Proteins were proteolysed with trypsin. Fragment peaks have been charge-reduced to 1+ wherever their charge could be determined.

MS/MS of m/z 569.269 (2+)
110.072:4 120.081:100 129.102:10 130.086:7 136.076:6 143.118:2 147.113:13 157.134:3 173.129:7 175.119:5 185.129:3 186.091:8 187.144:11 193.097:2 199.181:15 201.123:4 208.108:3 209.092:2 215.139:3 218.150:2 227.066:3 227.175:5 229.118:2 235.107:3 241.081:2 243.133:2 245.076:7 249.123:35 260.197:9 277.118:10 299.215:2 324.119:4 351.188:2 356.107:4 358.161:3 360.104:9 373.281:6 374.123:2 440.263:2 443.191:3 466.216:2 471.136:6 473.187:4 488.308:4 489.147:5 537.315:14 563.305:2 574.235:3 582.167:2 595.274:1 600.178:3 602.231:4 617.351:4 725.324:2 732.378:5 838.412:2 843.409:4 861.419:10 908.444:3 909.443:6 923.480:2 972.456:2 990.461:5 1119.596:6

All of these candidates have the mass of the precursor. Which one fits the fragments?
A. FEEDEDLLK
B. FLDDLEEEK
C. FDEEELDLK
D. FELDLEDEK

FEEDEDLLK, labeled A. Matching the b and y ions to the spectrum gives 9 for A, 2 for B, 5 for C and 4 for D.

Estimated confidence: confident
Interpreted peaks:
immonium F 120.08
y1-H2O 129.10
y1-NH3 130.09
y1 147.11
int(LL-CO) 199.18
int(DL-CO) 201.12
int(ED-H2O) 227.07
int(LL) 227.18
int(DL) 229.12
int(ED) 245.08
a2 249.12
y2 260.20
b2 277.12
int(EDL) 358.16
int(DED) 360.10
y3 373.28
int(DEDL) 473.19
y4 488.31
int(EDED) 489.15
y5 617.35
y6 732.38
y7-H2O 843.41
y7 861.42
y8-H2O 972.46
y8 990.46